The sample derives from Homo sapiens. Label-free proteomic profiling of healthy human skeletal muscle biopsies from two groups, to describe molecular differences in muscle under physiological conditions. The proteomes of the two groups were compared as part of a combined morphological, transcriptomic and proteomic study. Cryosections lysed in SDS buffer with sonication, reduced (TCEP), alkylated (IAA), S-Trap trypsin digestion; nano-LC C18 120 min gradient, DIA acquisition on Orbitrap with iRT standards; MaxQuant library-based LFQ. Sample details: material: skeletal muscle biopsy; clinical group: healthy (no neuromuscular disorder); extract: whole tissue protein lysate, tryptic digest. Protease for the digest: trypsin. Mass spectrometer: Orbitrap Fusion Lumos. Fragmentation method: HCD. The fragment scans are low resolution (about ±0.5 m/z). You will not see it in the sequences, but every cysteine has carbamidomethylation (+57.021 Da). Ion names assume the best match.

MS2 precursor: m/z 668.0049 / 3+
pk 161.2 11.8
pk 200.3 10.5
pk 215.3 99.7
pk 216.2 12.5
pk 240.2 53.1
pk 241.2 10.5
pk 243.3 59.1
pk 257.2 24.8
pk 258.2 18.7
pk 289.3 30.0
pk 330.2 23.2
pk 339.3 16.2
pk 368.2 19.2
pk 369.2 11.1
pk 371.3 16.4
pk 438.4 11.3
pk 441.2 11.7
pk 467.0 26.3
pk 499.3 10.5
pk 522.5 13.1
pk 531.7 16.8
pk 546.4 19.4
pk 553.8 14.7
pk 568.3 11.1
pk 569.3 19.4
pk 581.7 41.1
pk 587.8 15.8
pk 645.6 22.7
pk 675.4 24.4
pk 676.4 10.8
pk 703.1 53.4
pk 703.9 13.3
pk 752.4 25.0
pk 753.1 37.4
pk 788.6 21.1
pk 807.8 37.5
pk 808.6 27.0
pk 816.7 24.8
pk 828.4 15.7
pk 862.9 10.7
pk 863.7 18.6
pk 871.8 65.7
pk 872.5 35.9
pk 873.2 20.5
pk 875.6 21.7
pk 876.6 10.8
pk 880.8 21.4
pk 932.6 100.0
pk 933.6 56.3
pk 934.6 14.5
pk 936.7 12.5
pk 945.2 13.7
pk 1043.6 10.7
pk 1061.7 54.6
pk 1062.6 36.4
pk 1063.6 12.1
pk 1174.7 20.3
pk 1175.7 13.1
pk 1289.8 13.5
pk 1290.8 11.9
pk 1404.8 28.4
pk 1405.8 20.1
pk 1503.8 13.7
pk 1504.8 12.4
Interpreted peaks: 289.3 y2 +K(me)K, 546.4 y4 +QE, 675.4 y5 +E, 788.6 y6 +L, 875.6 y7 +S, 438.4 y7++, 932.6 y8 +G, 467.0 y8++, 1061.7 y9 +E, 531.7 y9++, 1174.7 y10 +L, 1289.8 y11 +D, 645.6 y11++, 1404.8 y12 +D, 703.1 y12++, 1503.8 y13 +V, 752.4 y13++, 816.7 y14++ +Q, 880.8 y15++ +Q, 945.2 y16++ +E, 243.3 b2 +LE, 371.3 b3 +Q, 499.3 b4 +Q, 828.4 b7 +VDD, 1043.6 y9-H2O, 522.5 y9-H2O++, 215.3 a2, 587.8 y10++ or y15+++, 676.4 y5 iso1, 876.6 y7 iso1, 933.6 y8 iso1, 1062.6 y9 iso1, 1175.7 y10 iso1, 1290.8 y11 iso1, 1405.8 y12 iso1, 1504.8 y13 iso1
Potential peptides:
1) LEQQVDDLEGSLEQEK(me)K (prob. 45%)
2) LEQQVDDLEGSLEQEKK(me) (prob. 30%)
3) LEQQVDDLEGSLEQE(me)KK (prob. 15%)
Measured neutral mass: 2000.993 Da